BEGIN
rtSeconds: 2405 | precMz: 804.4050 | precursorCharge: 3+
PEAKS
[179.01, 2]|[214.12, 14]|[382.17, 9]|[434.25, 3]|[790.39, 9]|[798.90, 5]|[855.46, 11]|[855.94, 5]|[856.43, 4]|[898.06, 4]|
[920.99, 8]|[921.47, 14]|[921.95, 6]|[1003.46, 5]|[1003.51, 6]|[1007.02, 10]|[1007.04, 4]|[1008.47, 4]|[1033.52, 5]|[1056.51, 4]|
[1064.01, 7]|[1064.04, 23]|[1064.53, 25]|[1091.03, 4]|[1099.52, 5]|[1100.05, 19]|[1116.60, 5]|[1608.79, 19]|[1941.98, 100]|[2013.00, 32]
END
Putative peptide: AAAANATMINTHQINVDQISAEK
Confidence: fairly high, 90%
Mods: none
Monoisotopic mass: 2410.1911 Da
Bonds covered: 9 of 22
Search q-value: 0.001
Protein's organism: Drosophila melanogaster
Measured neutral mass: 2410.193 Da
Cleavage: one end was not made by the enzyme
Order taken from the database: T7-M8, N10-Q13, N15-V16, D17-K23
Ions assigned:
214.12  b3
382.17  b5-NH3
790.39  y7
798.90  y14^2+
855.46  y15^2+
1003.51  y9
1007.02  y18^2+
1064.04  y19^2+
1091.03  y20-NH3^2+
1116.60  y10
1941.98  y17
2013.00  y18

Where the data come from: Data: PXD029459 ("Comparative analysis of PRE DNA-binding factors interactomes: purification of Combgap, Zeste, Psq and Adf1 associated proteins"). Species: Drosophila melanogaster. Conditions of this sample: strain: S2 cells; material: nuclear extract; extract: immunoprecipitation eluate. Digestion of the proteins employed trypsin. Recorded on Orbitrap Fusion Lumos.